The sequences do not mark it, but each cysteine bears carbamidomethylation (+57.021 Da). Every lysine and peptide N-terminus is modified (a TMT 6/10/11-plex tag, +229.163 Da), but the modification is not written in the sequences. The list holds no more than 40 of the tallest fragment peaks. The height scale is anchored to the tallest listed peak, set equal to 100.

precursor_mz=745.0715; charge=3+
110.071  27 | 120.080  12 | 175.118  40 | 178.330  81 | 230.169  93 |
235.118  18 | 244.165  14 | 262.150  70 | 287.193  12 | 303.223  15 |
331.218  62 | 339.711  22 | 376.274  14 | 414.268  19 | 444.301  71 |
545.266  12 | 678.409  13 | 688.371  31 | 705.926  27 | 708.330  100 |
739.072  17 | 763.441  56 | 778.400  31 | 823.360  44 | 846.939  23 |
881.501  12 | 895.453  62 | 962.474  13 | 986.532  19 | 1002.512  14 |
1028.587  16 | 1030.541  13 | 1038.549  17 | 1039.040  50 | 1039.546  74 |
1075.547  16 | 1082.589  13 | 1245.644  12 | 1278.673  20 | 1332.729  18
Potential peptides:
1) TLPHFIKDDYGPESR, secure
Modifications: only the fixed ones; Precursor mass error: -0.8 ppm; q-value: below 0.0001; Protein match: DNA-directed RNA polymerase II subunit RPB1 (POLR2A, P24928); Species: Homo sapiens; Residues the ladder does not order: F5-D8, G11-E13
Annotation: 175.118: y1, 262.150: y2, 545.266: y5, 708.330: y6, 823.360: y7, 778.400: y11^2, 846.939: y12^2, 895.453: y13^2, 331.218: b1, 444.301: b2, 678.409: b4, 339.711: b4^2, 705.926: b8^2, 763.441: b9^2, 986.532: b13^2, 303.223: a1, 739.072: precursor-H2O^3, 235.118: PH internal, 110.071: H immonium, 120.080: F immonium, 230.169: cleaved tag

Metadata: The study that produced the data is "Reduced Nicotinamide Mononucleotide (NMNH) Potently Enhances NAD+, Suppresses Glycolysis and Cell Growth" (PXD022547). Material from Homo sapiens was analysed. Proteolytic enzyme: trypsin. Mass spectrometer Orbitrap Fusion Lumos, fragmentation HCD.